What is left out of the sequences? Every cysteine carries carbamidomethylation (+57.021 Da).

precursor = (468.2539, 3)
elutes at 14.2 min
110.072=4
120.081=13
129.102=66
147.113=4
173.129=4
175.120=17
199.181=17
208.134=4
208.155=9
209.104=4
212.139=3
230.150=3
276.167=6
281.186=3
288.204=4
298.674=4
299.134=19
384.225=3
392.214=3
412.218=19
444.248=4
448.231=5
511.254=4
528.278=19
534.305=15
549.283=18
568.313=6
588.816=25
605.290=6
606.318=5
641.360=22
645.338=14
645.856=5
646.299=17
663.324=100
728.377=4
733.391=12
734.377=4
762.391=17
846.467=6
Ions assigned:
  175.120 y1
  212.139 b2-18
  230.150 b2
  288.204 y2
  299.134 int(PSN)
  412.218 int(PSNL)
  448.231 y3
  511.254 b5-17
  528.278 b5
  549.283 y4
  641.360 b6
  646.299 y5-17
  663.324 y5
  762.391 y6
Peptide: TKPSNLVNTCIR
Probability correct: 98%
Could also be: none
Mods: only the fixed ones; Elemental formula: C58H103N19O19S; Precursor error: +0.0 ppm; Bond coverage: 8 of 11; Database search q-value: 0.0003; From protein: TRAF family member-associated NF-kappa-B activator (TANK, Q92844); Location: 309-320; Protein's organism: Homo sapiens; Neutral mass: 1401.740 Da

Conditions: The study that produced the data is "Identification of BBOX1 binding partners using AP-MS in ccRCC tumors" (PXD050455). This one is from Homo sapiens. The study tests whether BBOX1, a carnitine-synthesis hydroxylase that is underexpressed in clear cell renal cell carcinoma, acts as a tumor suppressor. HA-tag immunoprecipitation followed by mass spectrometry was run on xenograft tumors grown from ccRCC cells with or without BBOX1 expression, to find BBOX1 binding partners. Conditions of this sample: material: cell-derived xenograft tumor; extract: HA-agarose immunoprecipitate, tryptic digest. Peptides were generated by digestion with trypsin. The fragmentation method was HCD, and the measurements were made on Q Exactive HF.